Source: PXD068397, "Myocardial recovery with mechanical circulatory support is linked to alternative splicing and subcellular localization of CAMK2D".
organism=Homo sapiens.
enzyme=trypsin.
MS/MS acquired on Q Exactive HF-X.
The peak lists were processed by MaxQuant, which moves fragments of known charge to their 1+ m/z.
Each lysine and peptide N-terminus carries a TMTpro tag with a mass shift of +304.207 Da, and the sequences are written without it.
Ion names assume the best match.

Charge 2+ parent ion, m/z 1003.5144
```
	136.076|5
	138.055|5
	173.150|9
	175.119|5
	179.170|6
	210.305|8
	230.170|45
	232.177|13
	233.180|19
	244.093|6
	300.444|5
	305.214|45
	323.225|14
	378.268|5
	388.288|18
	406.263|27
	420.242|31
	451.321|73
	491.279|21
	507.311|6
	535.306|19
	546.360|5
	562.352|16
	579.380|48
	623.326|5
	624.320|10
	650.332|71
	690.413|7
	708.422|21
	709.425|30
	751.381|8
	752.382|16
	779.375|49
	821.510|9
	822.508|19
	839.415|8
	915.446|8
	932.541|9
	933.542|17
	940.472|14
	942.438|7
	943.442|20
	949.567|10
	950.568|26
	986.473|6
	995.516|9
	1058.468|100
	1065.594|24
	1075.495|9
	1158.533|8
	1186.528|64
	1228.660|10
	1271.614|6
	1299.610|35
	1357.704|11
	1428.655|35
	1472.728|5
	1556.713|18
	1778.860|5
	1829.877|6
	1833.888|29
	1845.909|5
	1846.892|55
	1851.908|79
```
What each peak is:
imm. Y	136.076
whole tag	305.214
a1+	378.268
b1+	406.263
y1+	451.321
a2+	507.311
b2+	535.306
y2-NH3+	562.352
y2+	579.380
b3+	650.332
y3-H2O+	690.413
y3+	708.422
a4+	751.381
b4+	779.375
y4+	821.510
y5-NH3+	932.541
b5+	942.438
y5+	949.567
Possible sequences:
  TEDEYDQLEQK, probability 0.99
PTMs: only the fixed ones | Elemental formula: C74[13C]14H138N16[15N]4O32 | Mass error: +0.3 ppm | Matched intensity: 32% | Bond coverage: 10 of 10 | Organism: Homo sapiens | Precursor neutral mass: 2005.014 Da